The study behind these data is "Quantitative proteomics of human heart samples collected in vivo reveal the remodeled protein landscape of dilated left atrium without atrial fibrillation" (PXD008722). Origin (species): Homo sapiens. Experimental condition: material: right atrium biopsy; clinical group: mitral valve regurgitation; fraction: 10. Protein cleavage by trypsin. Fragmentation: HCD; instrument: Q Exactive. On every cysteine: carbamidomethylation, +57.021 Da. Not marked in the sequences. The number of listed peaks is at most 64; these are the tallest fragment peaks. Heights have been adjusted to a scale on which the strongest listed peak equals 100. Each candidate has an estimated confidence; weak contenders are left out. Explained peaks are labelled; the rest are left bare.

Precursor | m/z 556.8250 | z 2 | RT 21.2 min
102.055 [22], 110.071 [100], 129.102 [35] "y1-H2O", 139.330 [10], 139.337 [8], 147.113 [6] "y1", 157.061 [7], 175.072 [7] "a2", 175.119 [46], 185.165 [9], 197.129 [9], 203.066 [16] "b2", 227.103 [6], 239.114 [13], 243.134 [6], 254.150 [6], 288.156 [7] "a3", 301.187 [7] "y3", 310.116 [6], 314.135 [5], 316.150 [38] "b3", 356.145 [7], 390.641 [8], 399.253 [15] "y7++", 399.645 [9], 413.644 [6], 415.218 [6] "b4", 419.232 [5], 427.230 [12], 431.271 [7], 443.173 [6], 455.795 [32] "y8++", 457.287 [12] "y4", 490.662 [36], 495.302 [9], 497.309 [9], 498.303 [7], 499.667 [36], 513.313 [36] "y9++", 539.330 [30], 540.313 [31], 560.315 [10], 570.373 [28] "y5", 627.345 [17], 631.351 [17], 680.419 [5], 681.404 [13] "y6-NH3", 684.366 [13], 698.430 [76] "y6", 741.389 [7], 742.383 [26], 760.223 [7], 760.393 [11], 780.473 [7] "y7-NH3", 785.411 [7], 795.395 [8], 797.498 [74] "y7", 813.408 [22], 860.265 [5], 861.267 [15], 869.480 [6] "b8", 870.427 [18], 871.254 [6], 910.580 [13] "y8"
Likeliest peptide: SDIVQLRGPK
Certainty: 99%
Formula: C48H85N15O15; Mass error: +0.4 ppm; Matched intensity: 40%; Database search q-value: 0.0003; From protein: Vigilin (HDLBP, Q00341); Residues: 551-560